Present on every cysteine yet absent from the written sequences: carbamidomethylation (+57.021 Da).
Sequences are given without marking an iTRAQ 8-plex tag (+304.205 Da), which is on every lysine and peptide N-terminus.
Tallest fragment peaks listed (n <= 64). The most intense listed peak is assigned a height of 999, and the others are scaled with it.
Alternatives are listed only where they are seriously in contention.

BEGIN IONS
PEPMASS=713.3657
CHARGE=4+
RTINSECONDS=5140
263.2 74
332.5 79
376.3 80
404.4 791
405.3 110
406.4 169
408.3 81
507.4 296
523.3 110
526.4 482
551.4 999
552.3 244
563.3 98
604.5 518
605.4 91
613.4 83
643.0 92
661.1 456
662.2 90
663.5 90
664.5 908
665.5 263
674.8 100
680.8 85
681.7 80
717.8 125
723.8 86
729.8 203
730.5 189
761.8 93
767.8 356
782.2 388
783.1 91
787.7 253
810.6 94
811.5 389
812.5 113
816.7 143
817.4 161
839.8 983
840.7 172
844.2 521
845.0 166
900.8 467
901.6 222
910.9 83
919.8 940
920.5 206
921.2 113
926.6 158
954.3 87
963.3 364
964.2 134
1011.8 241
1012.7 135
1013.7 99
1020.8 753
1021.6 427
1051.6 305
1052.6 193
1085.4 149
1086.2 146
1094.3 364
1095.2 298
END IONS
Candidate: VFIM[Oxidation]DSCDELIPEYLNFIRGV
Estimated confidence: almost certain
Modifications: oxidation on M4; Calculated mass: 2849.4286 Da; Error: +1.8 ppm; Matched intensity: 54%; Cleavages seen: 11 of 20; From protein: Heat shock protein HSP 90-beta (Hsp90ab1, P34058); Observed mass: 2849.434 Da; Cleavage: one end was not made by the enzyme
Peak labels: 604.5 -> y10++ | 661.1 -> y11++ | 717.8 -> y12++ | 782.2 -> y13++ | 839.8 -> y14++ | 919.8 -> y15++ | 963.3 -> y16++ | 1020.8 -> y17++ | 1094.3 -> y18++ | 404.4 -> b1 | 551.4 -> b2 | 664.5 -> b3 | 332.5 -> b3++ | 811.5 -> b4 | 926.6 -> b5 | 376.3 -> a1 | 523.3 -> a2 | 405.3 -> b1 M+1 | 552.3 -> b2 M+1 | 665.5 -> b3 M+1 | 812.5 -> b4 M+1

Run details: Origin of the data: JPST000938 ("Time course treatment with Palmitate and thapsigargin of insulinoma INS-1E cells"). The sample originates from Rattus rattus. Recorded for this sample: material: INS-1E insulinoma cells; strain: INS-1E. The peptides result from digestion with trypsin. Instrument: LTQ Orbitrap Velos (fragmentation by CID). Fragment tolerance: 0.5 m/z.